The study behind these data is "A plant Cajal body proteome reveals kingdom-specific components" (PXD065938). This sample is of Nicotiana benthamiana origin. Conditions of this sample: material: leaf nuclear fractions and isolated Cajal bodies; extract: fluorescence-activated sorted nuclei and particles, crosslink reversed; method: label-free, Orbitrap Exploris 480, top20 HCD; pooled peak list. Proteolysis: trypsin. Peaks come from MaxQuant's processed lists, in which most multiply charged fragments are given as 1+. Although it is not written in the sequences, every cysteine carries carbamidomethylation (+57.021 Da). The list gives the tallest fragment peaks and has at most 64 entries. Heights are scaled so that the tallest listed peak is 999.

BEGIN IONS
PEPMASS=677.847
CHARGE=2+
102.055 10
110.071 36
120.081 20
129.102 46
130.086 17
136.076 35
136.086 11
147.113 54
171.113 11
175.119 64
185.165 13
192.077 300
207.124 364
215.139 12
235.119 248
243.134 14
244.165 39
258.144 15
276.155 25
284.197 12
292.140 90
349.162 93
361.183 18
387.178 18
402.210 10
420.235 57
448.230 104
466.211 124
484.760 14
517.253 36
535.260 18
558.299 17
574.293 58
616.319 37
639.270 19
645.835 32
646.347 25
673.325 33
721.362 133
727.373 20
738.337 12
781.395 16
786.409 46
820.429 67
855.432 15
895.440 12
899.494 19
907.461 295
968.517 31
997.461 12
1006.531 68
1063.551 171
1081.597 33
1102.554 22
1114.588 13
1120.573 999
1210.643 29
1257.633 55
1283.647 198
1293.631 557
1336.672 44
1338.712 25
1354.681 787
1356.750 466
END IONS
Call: [Delta:H(2)C(2)]-AHGGVSVFGGVGER 85%
Mods: an acetaldehyde adduct on the N-terminus
Matched intensity: 62%
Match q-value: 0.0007
Residues whose order the peaks leave open: G12-E13
Labelled peaks: 175.119 y1+, 361.183 y3+, 574.293 y6+, 721.362 y7+, 820.429 y8+, 907.461 y9+, 1006.531 y10+, 1063.551 y11+, 1120.573 y12+, 1257.633 y13+, 235.119 b2+, 292.140 b3+, 349.162 b4+, 448.230 b5+, 535.260 b6+, 781.395 b8+, 895.440 b10+, 1102.554 y12-H2O+, 517.253 b6-H2O+, 616.319 b7-H2O+, 207.124 a2+, 420.235 a5+, 1354.681 precursor+, 102.055 E immonium, 110.071 H immonium, 120.081 F immonium